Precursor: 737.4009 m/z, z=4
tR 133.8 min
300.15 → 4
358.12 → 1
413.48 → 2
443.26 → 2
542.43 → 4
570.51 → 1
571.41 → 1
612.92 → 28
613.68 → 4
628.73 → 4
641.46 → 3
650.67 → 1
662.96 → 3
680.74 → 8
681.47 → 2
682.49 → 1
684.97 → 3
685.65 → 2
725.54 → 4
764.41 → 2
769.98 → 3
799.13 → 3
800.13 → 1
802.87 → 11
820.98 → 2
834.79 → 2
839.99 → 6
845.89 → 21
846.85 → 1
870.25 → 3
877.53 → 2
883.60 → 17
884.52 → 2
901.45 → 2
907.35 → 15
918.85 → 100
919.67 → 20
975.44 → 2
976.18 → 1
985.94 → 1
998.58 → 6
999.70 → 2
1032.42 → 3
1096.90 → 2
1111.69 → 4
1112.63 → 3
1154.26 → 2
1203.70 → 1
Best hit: DIALEVDQNIPAADLLSTIHAHGGNILK[+8.0142]
Est. probability: 90%
Mods: a heavy SILAC label on K28; Calculated monoisotopic mass: 2945.5702 Da; Precursor error: +1.5 ppm; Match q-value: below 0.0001; Neutral mass: 2945.574 Da; Stretches of unproven order: D1-A3, D7-Q8, A13-L15, L16-K28
Peak annotations: 918.85 [y18^2+] | 612.92 [y18^3+] | 845.89 [y24^3+] | 883.60 [y25^3+] | 802.87 [y23^3+] | 998.58 [b9] | 542.43 [b5] | 1111.69 [b10] | 300.15 [b3] | 641.46 [b6] | 1032.42 [y20^2+] | 1112.63 [b10 13C] | 684.97 [y13^2+] | 870.25 [y17^2+] | 834.79 [y16^2+] | 999.70 [b9 13C] | 975.44 [y19^2+]

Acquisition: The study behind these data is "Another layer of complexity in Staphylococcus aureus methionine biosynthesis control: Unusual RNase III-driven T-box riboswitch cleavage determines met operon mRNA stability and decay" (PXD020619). Organism(s): Staphylococcus aureus subsp. aureus str. Newman. The enzyme used for digestion was trypsin. Fragment ions were generated by CID. Fragment tolerance: 0.5 m/z.